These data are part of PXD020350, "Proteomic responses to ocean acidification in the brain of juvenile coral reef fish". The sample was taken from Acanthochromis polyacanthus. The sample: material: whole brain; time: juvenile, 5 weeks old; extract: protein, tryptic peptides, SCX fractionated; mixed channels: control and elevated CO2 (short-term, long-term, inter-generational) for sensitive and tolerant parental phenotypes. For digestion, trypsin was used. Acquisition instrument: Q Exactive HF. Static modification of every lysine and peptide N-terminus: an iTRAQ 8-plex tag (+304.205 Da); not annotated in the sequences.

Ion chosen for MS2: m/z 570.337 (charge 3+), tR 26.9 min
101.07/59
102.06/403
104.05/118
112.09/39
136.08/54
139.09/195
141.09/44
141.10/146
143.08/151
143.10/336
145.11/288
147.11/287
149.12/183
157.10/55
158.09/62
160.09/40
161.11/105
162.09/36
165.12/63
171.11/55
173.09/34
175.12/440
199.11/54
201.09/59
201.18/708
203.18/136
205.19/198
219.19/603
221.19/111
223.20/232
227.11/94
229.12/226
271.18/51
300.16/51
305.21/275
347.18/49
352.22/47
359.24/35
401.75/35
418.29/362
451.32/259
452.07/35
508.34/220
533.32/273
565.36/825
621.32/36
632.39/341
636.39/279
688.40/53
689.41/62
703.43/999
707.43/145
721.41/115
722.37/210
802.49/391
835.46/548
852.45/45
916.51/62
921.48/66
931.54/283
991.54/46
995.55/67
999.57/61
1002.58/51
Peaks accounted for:
451.32  y1 +K
508.34  y2 +G
565.36  y3 +G
636.39  y4 +A
707.43  y5 +A
418.29  b1 +I
533.32  b2 +D
632.39  b3 +V
703.43  b4 +A
802.49  b5 +V
931.54  b6 +E
1002.58  b7 +A
300.16  int AVE
102.06  E immonium
305.21  whole tag
Possible sequences:
1. IDVAVEAAAGGK (prob. 0.99)
Modified residues: only the fixed ones
Elemental formula: C61[13C]14H129N19[15N]2O23
Monoisotopic mass: 1707.9981 Da
Intensity explained: 43%
Bonds covered: 11 of 11
Neutral mass: 1707.989 Da